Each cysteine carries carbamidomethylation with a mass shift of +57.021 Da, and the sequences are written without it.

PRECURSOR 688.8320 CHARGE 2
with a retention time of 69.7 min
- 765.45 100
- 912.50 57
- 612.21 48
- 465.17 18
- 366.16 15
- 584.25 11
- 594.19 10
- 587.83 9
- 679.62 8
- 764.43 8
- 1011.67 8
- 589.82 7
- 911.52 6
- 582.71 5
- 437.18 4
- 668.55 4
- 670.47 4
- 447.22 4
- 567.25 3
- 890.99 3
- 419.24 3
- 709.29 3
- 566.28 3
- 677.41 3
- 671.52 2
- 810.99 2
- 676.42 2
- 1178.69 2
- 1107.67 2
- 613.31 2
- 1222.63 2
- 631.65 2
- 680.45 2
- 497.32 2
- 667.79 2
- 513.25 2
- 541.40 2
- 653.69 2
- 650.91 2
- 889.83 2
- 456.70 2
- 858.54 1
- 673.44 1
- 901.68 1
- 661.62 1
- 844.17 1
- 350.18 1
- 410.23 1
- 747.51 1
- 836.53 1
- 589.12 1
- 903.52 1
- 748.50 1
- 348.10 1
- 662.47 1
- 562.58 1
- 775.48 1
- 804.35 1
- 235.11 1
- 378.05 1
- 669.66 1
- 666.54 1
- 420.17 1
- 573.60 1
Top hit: SDYVFPGNQVDK(+8)
Est. probability: 99%
Alternative assignments: none close
Modifications: a heavy SILAC label on K12
Mass error: -0.4 ppm
Explained intensity: 75%
Backbone bonds with an ion: 5 of 11
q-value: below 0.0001
Organism: Staphylococcus aureus
Precursor neutral mass: 1375.649 Da
Order taken from the database: S1-D2, G7-K12
Fragment ions:
y(7)	765.45
y(8)	912.50
b(5)	612.21
b(4)	465.17
b(3)	366.16
a(5)	584.25
b(5)-H2O	594.19
y(10)^2	587.83
precursor-H2O^2	679.62
y(9)	1011.67
a(4)	437.18
y(6)	668.55
b(4)-H2O	447.22
b(6)	709.29
b(5)+i	613.31
y(6)+i	669.66

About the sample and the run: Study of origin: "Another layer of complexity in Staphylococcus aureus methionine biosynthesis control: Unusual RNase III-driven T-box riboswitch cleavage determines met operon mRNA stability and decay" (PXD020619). Sample species: Staphylococcus aureus subsp. aureus str. Newman. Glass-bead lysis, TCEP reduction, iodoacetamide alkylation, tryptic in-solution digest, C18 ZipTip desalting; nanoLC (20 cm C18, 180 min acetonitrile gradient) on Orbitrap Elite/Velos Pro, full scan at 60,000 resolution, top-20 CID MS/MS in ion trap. Proteolysis: trypsin. The method of fragmentation was CID. The fragment scans are low resolution (about ±0.5 m/z).